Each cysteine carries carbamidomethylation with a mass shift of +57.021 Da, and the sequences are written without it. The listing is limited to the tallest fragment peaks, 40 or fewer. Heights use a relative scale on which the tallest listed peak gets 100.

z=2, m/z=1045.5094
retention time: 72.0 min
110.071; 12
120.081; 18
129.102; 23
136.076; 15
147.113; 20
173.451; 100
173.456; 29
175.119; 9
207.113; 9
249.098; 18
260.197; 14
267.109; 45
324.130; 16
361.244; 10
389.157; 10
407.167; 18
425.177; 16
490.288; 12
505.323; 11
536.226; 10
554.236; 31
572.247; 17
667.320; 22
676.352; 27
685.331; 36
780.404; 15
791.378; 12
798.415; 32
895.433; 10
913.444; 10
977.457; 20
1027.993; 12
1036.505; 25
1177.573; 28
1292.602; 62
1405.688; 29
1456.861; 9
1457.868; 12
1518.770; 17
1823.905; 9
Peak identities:
mz,ion
147.113,y1
260.197,y2
361.244,y3
490.288,y4
676.352,y6
791.378,y7
977.457,y8
1177.573,y10
1292.602,y11
1405.688,y12
1518.770,y13
1823.905,y16
267.109,b2
324.130,b3
425.177,b4
572.247,b5
685.331,b6
798.415,b7
913.444,b8
129.102,y1-H2O
249.098,b2-H2O
407.167,b4-H2O
554.236,b5-H2O
667.320,b6-H2O
780.404,b7-H2O
895.433,b8-H2O
1036.505,prec-H2O++
110.071,Imm-H
120.081,Imm-F
Ranking:
1. EHGTFLLN[Deamidated]SIWDADETIK	99%
PTMs: deamidation on N8; Molecular formula: C94H140N22O32; Precursor mass error: +1.8 ppm; Share of listed intensity explained: 73%; Bonds covered: 14 of 17; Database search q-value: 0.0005; From protein: Pyruvate-ferredoxin/flavodoxin oxidoreductase (por, A0AA86AQI5); Position in protein: 505-522; Protein's organism: Sulfurospirillum multivorans; Observed mass: 2089.004 Da

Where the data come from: Species in the dataset: Sulfurospirillum multivorans and Sulfurospirillum cavolei NBRC 109482. The sample: material: cells; extract: crude extract, short SDS gel cleanup. Digestion: trypsin. Setup: Orbitrap Fusion, HCD.